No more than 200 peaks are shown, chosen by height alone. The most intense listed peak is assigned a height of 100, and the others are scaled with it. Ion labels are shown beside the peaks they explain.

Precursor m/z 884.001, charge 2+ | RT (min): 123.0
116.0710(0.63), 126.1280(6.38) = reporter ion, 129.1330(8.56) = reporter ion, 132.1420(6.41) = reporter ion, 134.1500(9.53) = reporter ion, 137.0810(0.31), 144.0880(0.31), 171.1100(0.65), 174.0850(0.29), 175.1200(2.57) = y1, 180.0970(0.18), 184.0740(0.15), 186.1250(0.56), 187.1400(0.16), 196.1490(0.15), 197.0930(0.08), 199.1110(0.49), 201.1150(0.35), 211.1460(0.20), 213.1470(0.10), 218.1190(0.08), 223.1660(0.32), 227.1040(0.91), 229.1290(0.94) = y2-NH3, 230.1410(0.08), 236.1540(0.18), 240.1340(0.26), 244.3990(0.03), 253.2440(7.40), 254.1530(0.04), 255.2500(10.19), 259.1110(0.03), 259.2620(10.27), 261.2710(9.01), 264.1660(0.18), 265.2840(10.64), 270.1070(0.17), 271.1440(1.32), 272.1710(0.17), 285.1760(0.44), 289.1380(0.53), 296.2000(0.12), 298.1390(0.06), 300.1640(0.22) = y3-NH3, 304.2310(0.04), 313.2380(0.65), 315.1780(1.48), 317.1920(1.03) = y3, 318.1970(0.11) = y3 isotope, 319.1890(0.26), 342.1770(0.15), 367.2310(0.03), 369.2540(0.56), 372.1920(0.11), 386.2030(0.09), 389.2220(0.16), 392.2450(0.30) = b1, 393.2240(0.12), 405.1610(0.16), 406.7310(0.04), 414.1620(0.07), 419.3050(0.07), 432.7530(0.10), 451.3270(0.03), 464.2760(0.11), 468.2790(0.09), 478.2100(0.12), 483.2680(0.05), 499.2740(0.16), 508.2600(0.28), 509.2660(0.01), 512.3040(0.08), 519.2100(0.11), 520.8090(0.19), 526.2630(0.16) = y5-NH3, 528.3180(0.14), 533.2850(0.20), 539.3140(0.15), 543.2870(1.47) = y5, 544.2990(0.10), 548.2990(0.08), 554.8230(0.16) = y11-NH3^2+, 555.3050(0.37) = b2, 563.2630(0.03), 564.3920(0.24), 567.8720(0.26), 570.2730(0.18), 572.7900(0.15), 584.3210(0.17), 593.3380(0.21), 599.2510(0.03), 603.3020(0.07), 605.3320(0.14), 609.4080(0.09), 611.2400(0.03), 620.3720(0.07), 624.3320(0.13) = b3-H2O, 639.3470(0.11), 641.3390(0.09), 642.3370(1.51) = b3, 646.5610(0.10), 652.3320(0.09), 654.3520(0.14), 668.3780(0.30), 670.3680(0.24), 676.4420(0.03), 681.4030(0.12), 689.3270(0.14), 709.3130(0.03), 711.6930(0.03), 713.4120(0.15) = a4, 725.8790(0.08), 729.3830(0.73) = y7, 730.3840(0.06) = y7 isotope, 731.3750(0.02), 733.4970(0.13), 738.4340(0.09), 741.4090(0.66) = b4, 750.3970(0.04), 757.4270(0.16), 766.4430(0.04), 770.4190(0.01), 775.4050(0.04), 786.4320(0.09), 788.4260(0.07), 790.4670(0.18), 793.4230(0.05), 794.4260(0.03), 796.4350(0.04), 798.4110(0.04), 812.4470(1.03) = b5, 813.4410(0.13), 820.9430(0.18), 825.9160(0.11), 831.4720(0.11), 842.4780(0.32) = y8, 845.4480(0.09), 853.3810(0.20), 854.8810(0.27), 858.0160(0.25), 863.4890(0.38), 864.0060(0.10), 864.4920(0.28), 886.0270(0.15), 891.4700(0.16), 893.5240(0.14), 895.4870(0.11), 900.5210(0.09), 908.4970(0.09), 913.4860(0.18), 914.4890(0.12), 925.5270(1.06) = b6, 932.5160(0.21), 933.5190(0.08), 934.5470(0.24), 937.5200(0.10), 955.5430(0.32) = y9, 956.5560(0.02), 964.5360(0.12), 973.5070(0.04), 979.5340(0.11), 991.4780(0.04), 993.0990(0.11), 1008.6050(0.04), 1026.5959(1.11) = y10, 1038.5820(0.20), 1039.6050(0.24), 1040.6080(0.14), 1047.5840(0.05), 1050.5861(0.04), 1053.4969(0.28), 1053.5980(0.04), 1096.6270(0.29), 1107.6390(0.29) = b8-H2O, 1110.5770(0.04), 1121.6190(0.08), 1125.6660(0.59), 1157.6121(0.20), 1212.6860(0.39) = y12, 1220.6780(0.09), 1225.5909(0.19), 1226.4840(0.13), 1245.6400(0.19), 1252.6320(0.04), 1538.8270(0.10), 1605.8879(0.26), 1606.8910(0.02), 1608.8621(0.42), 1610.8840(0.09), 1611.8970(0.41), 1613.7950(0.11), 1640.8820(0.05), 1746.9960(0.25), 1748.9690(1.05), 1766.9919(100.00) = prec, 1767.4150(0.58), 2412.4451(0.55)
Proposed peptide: (+304.21)-SYSVALLSVPEAAR
Match confidence: 90%
Other candidates: none in contention
Elemental formula: C73[13C]7H132N18[15N]2O24 | Theoretical neutral mass: 1765.9899 Da | Share of listed intensity explained: 65% | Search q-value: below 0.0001 | Precursor neutral mass: 1765.987 Da

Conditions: Organism of origin: Cricetulus griseus. Sample conditions: run type: fraction series; strain: CHO-K1 GS; material: cells; extract: tryptic peptides, high pH reversed-phase fraction; fraction: fraction 3. Peptides were produced with trypsin as the protease. MS used: timsTOF Pro.